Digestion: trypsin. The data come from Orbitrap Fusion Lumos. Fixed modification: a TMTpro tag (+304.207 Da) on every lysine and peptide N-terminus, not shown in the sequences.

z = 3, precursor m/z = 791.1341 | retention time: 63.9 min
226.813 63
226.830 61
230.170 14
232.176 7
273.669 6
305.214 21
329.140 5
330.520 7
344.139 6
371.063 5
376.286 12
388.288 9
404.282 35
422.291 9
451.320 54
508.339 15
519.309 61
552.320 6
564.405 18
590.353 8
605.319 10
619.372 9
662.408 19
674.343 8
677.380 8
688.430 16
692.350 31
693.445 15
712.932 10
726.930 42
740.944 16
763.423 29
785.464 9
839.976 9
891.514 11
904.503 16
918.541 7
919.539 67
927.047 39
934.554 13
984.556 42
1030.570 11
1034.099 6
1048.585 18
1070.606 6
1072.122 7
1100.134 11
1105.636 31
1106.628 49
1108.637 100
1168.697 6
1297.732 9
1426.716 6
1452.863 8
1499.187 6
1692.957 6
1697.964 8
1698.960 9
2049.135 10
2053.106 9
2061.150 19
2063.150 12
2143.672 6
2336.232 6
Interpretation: VN[Deamidated]ASTLKEPEEIK (firm, 99%)
PTMs: deamidation on N2
Calculated mass: 2370.3828 Da
Precursor error: -1.0 ppm
Intensity explained: 46%
Order not shown by the fragments: T5-L6, P9-E10
Labelled peaks:
mz,ion
451.320,y1
564.405,y2
693.445,y3
919.539,y5
1048.585,y6
740.944,y7(2+)
927.047,y11(2+)
984.556,y12(2+)
404.282,b1
519.309,b2
590.353,b3
677.380,b4
891.514,b6
662.408,b7(2+)
1452.863,b8
726.930,b8(2+)
839.976,b10(2+)
904.503,b11(2+)
1030.570,y6-H2O
918.541,y11-NH3(2+)
376.286,a1
785.464,parent-NH3(3+)
305.214,cleaved tag